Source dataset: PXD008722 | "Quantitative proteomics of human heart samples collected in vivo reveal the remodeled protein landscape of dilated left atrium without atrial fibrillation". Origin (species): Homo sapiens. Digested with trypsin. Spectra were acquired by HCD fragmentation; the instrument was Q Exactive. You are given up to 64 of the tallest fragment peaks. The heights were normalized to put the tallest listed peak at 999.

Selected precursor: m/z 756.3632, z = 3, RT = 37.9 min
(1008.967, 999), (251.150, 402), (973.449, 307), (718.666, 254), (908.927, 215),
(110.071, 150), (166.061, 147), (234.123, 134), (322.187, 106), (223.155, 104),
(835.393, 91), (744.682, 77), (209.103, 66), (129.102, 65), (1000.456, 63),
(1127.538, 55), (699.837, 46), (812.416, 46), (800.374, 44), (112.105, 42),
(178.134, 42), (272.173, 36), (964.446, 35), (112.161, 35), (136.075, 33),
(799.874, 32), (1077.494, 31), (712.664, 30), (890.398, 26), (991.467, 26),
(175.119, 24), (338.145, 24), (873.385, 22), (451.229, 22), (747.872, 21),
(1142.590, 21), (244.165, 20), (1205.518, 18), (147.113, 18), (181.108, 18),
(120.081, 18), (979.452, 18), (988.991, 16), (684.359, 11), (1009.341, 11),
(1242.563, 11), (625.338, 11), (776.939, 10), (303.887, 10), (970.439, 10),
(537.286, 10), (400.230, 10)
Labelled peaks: 175.119 [y(1)]; 272.173 [y(2)]; 400.230 [y(3)]; 537.286 [y(4)]; 684.359 [y(5)]; 812.416 [y(6)]; 1127.538 [y(8)]; 1242.563 [y(9)]; 699.837 [y(10)++]; 799.874 [y(12)++]; 835.393 [y(13)++]; 908.927 [y(14)++]; 973.449 [y(15)++]; 1008.967 [y(16)++]; 1077.494 [y(17)++]; 718.666 [y(17)+++]; 251.150 [b(2)]; 322.187 [b(3)]; 451.229 [b(4)]; 964.446 [y(15)-H2O++]; 1000.456 [y(16)-NH3++]; 223.155 [a(2)]; 181.108 [internal-HA-CO]; 209.103 [internal-HA]; 338.145 [internal-HAE]; 110.071 [immonium H]; 120.081 [immonium F]; 800.374 [y(12)++ iso1]
ID: LHAEFAAERDWEQFHQPR
Confidence: 99%
Competing matches: -
Modifications: none
Calculated monoisotopic mass: 2266.0668 Da
Intensity explained: 79%
Backbone bonds with an ion: 15 of 17
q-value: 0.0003
Protein match: dCTP pyrophosphatase 1 (DCTPP1, Q9H773)
Residues: 37-54
Observed mass: 2266.068 Da